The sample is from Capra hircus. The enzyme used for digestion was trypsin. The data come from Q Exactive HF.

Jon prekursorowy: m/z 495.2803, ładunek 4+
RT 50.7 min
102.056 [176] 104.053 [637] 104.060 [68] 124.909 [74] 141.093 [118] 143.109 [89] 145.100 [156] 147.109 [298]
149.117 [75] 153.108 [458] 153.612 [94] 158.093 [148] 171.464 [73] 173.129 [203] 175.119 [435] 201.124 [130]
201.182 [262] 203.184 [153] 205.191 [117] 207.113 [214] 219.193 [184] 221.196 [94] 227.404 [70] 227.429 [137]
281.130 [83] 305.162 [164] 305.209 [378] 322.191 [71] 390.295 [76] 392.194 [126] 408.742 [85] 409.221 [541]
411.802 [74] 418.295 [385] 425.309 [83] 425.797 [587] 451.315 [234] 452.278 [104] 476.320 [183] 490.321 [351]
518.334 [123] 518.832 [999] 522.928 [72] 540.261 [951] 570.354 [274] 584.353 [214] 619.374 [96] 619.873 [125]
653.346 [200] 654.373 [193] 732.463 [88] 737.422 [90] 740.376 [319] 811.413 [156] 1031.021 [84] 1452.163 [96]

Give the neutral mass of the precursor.
M = (m/z − 1.00728) × 4 = 1977.092 Da.

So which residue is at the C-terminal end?
The residue is arginine (R).

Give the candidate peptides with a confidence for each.
[iTRAQ8plex]-LK[iTRAQ8plex]EGMASIMSFR
ID confidence: 99%
Also possible: -

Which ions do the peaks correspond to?
102.056,E immonium
104.053,M immonium
158.093,y(1)-NH3
173.129,SI-CO internal
175.119,y(1)
201.124,SI internal
305.162,y(2)-NH3
322.191,y(2)
390.295,a(1)
392.194,y(3)-NH3
409.221,y(3)
418.295,b(1)
425.797,b(2)^2
490.321,b(3)^2
518.832,b(4)^2
540.261,y(4)
584.353,b(5)^2
619.374,K[iTRAQ8plex]EG internal
619.873,b(6)^2
653.346,y(5)
654.373,b(7)-H2O^2
740.376,y(6)
811.413,y(7)

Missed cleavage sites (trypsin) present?
The count is 1, after K2.

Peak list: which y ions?
y1, y2, y3, y4, y5, y6 and y7.

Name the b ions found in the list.
b1, b2, b3, b4, b5 and b6.

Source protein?
Complement C5 (A0A8C2PES8), residues 1049 to 1060; number of other genes with the same peptide: 1.